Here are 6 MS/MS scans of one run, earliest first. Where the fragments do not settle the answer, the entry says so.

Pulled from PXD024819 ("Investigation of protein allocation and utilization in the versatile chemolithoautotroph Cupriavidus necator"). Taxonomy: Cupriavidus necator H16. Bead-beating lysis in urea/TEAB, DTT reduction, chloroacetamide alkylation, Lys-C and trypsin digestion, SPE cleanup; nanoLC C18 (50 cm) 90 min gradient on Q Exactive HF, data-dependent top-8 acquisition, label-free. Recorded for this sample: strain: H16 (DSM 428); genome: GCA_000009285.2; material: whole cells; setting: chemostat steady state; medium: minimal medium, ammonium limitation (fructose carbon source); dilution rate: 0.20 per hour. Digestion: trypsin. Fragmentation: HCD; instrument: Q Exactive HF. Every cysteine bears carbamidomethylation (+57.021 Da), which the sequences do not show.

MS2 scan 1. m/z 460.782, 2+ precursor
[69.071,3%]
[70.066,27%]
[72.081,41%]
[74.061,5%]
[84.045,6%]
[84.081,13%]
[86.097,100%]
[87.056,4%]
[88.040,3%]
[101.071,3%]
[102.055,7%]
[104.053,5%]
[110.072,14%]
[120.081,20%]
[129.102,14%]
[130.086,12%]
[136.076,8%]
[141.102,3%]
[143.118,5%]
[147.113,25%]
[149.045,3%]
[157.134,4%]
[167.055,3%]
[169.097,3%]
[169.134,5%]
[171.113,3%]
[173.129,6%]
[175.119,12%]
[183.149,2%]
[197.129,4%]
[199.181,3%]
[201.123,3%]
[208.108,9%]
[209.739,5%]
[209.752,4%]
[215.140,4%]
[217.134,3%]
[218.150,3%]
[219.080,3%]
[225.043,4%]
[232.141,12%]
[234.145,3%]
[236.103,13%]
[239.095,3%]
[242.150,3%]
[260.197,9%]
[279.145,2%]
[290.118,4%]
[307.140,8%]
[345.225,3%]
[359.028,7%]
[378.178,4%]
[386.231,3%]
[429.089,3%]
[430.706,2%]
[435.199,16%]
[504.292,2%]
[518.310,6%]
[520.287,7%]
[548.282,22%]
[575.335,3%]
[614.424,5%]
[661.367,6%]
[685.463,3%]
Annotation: imm K-NH3 at 84.081 | imm L/I at 86.097 | a2 at 101.071 | y1-H2O at 129.102 | y1-NH3 at 130.086 | imm Y at 136.076 | y1 at 147.113 | y2 at 260.197 | a6 at 520.287 | b6 at 548.282 | b7 at 661.367
Hits:
1) AGYGKALLK: outside chance, 20%
2) YVERLLK: outside chance, 5%

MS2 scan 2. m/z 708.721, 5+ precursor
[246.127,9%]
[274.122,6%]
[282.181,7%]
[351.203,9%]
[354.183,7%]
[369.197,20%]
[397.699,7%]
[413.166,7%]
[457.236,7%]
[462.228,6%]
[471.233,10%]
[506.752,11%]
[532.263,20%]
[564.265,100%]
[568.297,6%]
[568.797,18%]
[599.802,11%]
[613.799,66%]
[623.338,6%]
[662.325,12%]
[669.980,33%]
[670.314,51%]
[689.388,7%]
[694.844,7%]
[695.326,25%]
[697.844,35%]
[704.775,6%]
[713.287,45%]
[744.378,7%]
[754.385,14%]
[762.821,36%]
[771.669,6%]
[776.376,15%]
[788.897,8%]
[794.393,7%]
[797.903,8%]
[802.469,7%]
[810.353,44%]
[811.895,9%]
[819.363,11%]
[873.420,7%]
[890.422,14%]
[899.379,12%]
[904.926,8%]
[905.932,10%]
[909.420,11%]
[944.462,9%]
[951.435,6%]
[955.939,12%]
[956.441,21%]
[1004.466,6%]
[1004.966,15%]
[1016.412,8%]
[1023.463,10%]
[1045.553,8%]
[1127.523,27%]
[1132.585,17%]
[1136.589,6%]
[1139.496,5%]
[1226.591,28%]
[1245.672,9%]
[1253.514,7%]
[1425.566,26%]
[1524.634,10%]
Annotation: -
Hits: unassigned

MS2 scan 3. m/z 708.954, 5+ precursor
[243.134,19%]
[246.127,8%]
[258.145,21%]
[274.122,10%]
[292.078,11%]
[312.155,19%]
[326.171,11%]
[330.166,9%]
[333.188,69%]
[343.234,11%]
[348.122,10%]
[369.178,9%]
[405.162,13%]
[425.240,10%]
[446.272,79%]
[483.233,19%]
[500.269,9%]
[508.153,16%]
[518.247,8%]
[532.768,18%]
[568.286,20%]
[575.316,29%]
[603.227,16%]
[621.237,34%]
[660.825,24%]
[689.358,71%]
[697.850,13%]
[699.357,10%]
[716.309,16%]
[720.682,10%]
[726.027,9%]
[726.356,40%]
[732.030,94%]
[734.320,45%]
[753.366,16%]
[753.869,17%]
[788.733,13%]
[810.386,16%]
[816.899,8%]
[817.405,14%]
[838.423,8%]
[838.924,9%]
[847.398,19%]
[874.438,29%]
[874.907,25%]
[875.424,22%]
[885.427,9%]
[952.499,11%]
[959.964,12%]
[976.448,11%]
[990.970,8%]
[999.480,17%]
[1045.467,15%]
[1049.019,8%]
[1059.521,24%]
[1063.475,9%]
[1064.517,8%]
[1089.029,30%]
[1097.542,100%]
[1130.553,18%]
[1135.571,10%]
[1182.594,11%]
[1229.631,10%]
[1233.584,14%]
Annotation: -
Hits: unidentified

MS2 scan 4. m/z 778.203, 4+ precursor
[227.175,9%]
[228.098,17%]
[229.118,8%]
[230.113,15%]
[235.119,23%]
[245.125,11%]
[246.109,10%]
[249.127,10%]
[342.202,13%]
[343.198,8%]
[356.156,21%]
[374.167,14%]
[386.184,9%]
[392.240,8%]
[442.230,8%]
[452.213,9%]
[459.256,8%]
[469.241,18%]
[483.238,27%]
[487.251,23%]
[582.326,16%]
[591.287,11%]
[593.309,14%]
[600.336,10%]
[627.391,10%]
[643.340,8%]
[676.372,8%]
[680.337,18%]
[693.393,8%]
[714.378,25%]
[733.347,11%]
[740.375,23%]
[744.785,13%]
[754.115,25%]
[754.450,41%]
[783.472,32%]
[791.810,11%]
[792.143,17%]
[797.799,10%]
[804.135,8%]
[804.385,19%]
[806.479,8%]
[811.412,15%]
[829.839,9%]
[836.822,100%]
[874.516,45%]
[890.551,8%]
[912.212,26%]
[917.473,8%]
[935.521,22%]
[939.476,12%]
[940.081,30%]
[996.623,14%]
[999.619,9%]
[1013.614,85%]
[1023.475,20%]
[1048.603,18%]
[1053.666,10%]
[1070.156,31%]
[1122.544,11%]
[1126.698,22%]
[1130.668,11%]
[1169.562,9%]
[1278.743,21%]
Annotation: -
Hits: no confident match

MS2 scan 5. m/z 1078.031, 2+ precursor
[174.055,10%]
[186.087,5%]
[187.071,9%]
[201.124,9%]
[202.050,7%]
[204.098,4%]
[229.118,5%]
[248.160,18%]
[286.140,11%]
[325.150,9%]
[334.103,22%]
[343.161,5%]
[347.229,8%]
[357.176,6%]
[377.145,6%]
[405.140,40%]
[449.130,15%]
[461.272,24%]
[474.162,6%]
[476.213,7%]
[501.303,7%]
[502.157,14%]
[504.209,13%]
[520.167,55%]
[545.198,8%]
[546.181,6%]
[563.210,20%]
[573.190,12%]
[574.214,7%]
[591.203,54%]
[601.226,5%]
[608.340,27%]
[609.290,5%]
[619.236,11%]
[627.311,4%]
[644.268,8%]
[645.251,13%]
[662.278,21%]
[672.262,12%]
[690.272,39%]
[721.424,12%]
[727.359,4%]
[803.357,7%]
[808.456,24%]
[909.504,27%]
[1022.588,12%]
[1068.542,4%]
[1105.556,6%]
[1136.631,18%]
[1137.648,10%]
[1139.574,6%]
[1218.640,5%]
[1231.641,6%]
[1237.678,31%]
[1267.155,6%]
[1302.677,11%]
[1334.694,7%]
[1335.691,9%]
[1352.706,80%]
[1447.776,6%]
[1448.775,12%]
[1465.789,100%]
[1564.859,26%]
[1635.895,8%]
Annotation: -
Hits: no confident match

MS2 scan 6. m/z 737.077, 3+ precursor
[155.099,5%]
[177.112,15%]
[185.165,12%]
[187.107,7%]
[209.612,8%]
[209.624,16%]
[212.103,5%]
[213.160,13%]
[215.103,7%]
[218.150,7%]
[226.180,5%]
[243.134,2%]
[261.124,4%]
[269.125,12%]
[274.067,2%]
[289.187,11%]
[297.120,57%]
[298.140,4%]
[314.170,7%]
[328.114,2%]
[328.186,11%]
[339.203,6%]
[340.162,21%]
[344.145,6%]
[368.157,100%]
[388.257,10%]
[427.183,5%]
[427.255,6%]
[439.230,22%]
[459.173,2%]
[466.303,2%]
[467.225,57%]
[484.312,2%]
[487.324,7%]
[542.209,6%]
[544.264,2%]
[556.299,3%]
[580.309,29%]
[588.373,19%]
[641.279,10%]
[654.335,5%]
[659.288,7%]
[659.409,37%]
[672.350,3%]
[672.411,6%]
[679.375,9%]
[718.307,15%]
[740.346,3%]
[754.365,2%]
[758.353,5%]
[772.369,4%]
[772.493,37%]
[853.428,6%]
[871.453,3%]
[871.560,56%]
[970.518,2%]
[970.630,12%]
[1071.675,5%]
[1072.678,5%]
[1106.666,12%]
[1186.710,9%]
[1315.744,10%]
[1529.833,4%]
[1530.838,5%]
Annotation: -
Hits: no peptide assigned